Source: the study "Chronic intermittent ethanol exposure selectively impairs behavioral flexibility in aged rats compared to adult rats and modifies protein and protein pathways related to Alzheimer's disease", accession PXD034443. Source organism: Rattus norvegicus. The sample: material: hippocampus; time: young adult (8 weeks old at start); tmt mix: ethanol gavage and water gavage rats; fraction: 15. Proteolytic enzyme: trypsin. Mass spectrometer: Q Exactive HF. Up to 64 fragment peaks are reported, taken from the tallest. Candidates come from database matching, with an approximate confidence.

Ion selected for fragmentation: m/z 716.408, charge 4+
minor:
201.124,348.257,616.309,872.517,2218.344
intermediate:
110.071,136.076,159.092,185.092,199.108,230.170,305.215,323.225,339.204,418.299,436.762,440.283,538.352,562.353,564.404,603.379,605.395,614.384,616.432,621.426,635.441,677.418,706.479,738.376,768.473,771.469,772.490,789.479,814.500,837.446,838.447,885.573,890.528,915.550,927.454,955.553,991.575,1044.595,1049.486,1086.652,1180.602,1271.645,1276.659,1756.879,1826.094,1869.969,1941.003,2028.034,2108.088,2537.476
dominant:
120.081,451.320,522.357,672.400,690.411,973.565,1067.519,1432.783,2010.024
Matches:
1) (tmtpro)-LGQSVTTIPTVGFNVETVTYK(tmtpro), 99%
Mods: a TMTpro tag on the N-terminus and a TMTpro tag on K21
Elemental formula: C118[13C]14H214N26[15N]4O39
Calculated mass: 2861.6036 Da
Share of listed intensity explained: 40%
Backbone bonds with an ion: 11 of 20
Fragment matches: 120.081 = immonium F; 136.076 = immonium Y; 305.215 = whole tag; 418.299 = b1; 451.320 = y1; 603.379 = b3; 614.384 = y2; 616.309 = internal-PTVGFN; 672.400 = b4-18; 690.411 = b4; 771.469 = b5-18; 789.479 = b5; 814.500 = y4; 872.517 = b6-18; 890.528 = b6; 915.550 = y5; 973.565 = b7-18; 991.575 = b7; 1044.595 = y6; 1086.652 = b8-18